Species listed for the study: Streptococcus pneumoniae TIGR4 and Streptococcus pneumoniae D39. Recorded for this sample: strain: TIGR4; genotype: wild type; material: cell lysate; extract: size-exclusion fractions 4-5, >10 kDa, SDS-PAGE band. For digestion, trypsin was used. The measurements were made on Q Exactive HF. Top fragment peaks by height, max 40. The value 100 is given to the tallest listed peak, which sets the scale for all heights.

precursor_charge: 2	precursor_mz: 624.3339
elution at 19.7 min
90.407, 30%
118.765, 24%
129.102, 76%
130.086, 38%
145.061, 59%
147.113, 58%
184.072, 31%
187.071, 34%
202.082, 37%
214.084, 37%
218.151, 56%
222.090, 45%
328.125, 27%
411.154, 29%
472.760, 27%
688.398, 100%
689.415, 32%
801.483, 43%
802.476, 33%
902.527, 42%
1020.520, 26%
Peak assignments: y1 at 147.113; y2 at 218.151; y6 at 688.398; y7 at 801.483; y8 at 902.527; b2 at 145.061; b3 at 202.082; y1-H2O at 129.102; y1-NH3 at 130.086; b3-H2O at 184.072; b5-H2O at 328.125
Peptide call: SGGGSTITQQLAK, firm, 99%
Modifications: none | Theoretical neutral mass: 1246.6517 Da | Error: +1.2 ppm | Explained intensity: 64% | From protein: Penicillin-binding protein 2a (pbp2a, A0A0H2ZMF9) | Organism: Streptococcus pneumoniae | Precursor neutral mass: 1246.653 Da | Residues the ladder does not order: S1-G2, G4-S5, T8-L11